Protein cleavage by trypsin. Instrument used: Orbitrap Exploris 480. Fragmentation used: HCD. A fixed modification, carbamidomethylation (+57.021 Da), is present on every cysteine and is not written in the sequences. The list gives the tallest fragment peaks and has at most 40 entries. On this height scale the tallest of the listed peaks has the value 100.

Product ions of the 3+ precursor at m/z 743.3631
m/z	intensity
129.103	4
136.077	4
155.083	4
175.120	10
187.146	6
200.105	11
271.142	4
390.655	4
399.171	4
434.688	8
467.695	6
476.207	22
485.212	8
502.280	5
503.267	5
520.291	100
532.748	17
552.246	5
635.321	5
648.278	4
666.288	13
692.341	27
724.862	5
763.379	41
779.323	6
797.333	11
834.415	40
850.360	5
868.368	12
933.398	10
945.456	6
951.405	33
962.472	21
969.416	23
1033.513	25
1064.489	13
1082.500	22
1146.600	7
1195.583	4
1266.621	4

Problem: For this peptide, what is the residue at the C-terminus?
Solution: The residue is arginine (R).

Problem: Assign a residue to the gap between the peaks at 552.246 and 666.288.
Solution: Between the peaks lies a gap of 114.042, matching asparagine (N), for which the residue mass is 114.043.

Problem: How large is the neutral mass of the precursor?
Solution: 2227.067 Da, the result of (m/z minus 1.00728) times 3.

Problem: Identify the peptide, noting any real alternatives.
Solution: EHGDLNMATLIAQAAGDPTFR 0.99

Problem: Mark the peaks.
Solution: 175.120 (y1) | 200.105 (AQ internal) | 271.142 (AQA internal) | 390.655 (b7-NH3^2) | 399.171 (b7^2) | 434.688 (b8^2) | 476.207 (b9-H2O^2) | 485.212 (b9^2) | 502.280 (y4-H2O) | 503.267 (y4-NH3) | 520.291 (y4) | 532.748 (b10-H2O^2) | 552.246 (b5) | 635.321 (y5) | 648.278 (b6-H2O) | 666.288 (b6) | 692.341 (y6) | 763.379 (y7) | 779.323 (b7-H2O) | 797.333 (b7) | 834.415 (y8) | 850.360 (b8-H2O) | 868.368 (b8) | 945.456 (y9-NH3) | 951.405 (b9-H2O) | 962.472 (y9) | 969.416 (b9) | 1033.513 (y10) | 1064.489 (b10-H2O) | 1082.500 (b10) | 1146.600 (y11) | 1195.583 (b11) | 1266.621 (b12)